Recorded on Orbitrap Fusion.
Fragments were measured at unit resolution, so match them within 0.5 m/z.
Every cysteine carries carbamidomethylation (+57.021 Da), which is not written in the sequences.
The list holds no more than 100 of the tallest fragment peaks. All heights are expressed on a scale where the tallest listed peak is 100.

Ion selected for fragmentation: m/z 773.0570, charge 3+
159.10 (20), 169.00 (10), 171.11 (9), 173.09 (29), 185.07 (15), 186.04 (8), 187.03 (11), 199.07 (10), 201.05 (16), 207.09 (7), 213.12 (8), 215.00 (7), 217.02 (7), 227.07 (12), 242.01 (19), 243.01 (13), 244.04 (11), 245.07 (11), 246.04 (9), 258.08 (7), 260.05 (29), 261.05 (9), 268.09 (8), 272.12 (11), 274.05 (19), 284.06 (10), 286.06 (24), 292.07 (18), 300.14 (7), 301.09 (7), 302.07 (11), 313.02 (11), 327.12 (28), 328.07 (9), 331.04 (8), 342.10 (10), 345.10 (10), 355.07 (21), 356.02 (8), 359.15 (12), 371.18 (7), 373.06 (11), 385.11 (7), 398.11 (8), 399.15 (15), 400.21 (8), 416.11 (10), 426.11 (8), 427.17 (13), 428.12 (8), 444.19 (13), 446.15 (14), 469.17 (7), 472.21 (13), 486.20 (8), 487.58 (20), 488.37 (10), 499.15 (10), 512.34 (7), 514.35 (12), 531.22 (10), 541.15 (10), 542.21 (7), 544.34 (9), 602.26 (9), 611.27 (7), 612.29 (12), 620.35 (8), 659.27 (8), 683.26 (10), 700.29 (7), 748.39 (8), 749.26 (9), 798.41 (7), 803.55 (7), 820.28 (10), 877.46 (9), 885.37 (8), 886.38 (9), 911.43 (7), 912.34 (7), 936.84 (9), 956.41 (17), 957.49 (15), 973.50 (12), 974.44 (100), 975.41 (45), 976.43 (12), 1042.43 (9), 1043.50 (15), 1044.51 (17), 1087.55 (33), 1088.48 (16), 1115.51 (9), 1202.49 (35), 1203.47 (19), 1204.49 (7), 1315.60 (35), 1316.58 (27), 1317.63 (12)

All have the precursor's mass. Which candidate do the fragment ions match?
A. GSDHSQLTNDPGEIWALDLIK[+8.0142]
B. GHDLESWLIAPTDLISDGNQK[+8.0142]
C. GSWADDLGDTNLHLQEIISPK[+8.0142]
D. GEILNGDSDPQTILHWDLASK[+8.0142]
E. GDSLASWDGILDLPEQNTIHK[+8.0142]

(E)
Matched b and y ions by option: 7 for A, 3 for B, 4 for C, 6 for D and 17 for E.

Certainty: 99%
Fragment annotation: imm. W 159.10, b2 173.09, b3-H2O 242.01, b3 260.05, y2 292.07, a4 345.10, b4-H2O 355.07, b4 373.06, a5 416.11, b5-H2O 426.11, b5 444.19, b6 531.22, y9²⁺ 544.34, y5-H2O or y10²⁺ 602.26, y5 620.35, y6 748.39, y7 877.46, y8-H2O 956.41, y8 974.44, y8 iso1 975.41, y9 1087.55, y9 iso1 1088.48, b11 1115.51, y10 1202.49, y10 iso1 1203.47, y11 1315.60, y11 iso1 1316.58